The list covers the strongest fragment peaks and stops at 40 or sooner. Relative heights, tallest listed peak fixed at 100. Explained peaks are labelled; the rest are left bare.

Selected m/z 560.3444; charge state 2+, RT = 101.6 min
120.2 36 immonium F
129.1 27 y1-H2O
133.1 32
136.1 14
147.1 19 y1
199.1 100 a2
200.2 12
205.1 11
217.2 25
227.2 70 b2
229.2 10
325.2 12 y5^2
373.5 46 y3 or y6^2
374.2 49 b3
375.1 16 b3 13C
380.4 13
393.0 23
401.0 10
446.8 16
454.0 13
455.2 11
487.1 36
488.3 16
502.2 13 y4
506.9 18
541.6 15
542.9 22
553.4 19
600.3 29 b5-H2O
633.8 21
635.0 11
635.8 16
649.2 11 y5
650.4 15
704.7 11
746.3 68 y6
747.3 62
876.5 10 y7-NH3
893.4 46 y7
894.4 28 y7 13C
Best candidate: LLFPFELIK - high
Mods: none
Elemental formula: C58H90N10O12
Calculated mass: 1118.6740 Da
Precursor error: +0.2 ppm
Intensity explained: 56%

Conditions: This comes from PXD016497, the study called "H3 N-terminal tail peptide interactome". The biological material was derived from Xenopus laevis. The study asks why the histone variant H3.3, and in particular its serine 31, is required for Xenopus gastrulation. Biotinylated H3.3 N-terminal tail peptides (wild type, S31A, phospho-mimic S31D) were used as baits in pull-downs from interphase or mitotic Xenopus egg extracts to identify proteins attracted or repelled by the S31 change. Experimental condition: material: egg extract; extract: biotinylated H3.3 N-terminal tail peptide pull-down, streptavidin beads. The digest was prepared with trypsin. Instrument = Orbitrap Fusion; fragmentation = HCD. MS2 resolution: low (0.5 m/z tolerance).